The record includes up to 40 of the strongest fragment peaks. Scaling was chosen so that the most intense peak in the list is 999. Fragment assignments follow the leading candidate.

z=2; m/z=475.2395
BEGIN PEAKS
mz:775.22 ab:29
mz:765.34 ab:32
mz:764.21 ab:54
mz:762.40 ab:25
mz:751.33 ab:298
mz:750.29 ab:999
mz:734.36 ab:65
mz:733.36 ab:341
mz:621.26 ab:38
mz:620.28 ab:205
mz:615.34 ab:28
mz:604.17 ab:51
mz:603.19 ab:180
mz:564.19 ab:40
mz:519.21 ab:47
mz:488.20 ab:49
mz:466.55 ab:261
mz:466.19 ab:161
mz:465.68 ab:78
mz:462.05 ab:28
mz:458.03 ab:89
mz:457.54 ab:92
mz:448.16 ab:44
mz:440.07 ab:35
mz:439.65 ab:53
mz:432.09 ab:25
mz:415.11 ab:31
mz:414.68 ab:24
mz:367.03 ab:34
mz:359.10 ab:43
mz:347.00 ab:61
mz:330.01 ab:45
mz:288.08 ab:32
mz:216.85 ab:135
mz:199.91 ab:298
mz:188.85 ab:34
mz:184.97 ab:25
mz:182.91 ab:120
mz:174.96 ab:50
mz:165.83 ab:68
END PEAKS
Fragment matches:
- 174.96: y1 +R
- 288.08: y2 +L
- 359.10: y3 +A
- 488.20: y4 +E
- 603.19: y5 +D
- 750.29: y6 +F
- 439.65: y7^2 +Q
- 199.91: b2 +AQ
- 347.00: b3 +F
- 462.05: b4 +D
- 775.22: b7 +EAL
- 182.91: b2-NH3
- 330.01: b3-NH3
- 466.19: prec-H2O^2
- 604.17: y5+i
- 751.33: y6+i
Plausible peptides:
1. AQFDEALR, 99%
Formula: C41H64N12O14
Matched intensity: 57%
Cleavages seen: 7 of 7
Neutral mass: 948.464 Da
Order not fixed by the main ion series: none

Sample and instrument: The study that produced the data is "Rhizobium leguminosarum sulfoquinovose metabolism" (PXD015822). The sample originates from Rhizobium cf. leguminosarum. The sample: material: whole cell lysate; treatment: sulfoquinovose. The sample was digested using trypsin. Which instrument and fragmentation? LTQ Orbitrap Elite and CID. Low-resolution MS/MS; allow 0.5 m/z on fragment masses.